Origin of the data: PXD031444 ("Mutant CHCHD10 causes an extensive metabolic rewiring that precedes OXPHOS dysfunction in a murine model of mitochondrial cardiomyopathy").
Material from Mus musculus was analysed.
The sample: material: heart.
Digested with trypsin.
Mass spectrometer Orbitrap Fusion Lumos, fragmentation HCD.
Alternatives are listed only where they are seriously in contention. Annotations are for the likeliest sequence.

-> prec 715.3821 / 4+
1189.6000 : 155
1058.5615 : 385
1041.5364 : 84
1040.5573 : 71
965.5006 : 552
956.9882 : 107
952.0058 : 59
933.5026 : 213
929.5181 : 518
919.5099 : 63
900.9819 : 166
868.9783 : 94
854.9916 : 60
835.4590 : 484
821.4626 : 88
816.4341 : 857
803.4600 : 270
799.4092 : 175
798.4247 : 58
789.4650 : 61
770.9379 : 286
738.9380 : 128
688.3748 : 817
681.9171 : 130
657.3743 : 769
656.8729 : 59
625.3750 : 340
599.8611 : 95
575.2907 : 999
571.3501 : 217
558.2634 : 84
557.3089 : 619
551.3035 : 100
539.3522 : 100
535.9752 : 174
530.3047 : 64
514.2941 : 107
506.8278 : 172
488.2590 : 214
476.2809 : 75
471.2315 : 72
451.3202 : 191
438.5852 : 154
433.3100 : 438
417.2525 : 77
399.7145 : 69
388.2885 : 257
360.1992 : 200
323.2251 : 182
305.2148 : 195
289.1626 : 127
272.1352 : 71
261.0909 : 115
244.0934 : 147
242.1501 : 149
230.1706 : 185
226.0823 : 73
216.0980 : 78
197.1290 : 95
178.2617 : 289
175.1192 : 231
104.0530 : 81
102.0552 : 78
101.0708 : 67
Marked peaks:
175.1192  y1
289.1626  y2
360.1992  y3
488.2590  y4
575.2907  y5
688.3748  y6
816.4341  y7
929.5181  y8
1058.5615  y9
1189.6000  y10
433.3100  b1
506.8278  b3(2+)
571.3501  b4(2+)
599.8611  b5(2+)
657.3743  b6(2+)
438.5852  b6(3+)
476.2809  b7(3+)
770.9379  b8(2+)
514.2941  b8(3+)
835.4590  b9(2+)
557.3089  b9(3+)
900.9819  b10(2+)
965.5006  b11(2+)
272.1352  y2-NH3
471.2315  y4-NH3
558.2634  y5-NH3
798.4247  y7-H2O
799.4092  y7-NH3
399.7145  y7-H2O(2+)
1040.5573  y9-H2O
1041.5364  y9-NH3
956.9882  b11-NH3(2+)
216.0980  int SQ
226.0823  int NE-H2O
242.1501  int IQ
244.0934  int NE
261.0909  int EM
101.0708  Imm-Q
102.0552  Imm-E
104.0530  Imm-M
305.2148  whole tag
Peptide: [TMTpro]-KK[TMTpro]M[Oxidation]EGDLNEMEIQLSQANR [85%] / K[TMTpro]K[TMTpro]M[Oxidation]EGDLNEMEIQLSQANR [10%]
These differ only in where the modification sits.
Theoretical neutral mass: 2857.4923 Da
Neutral mass: 2857.499 Da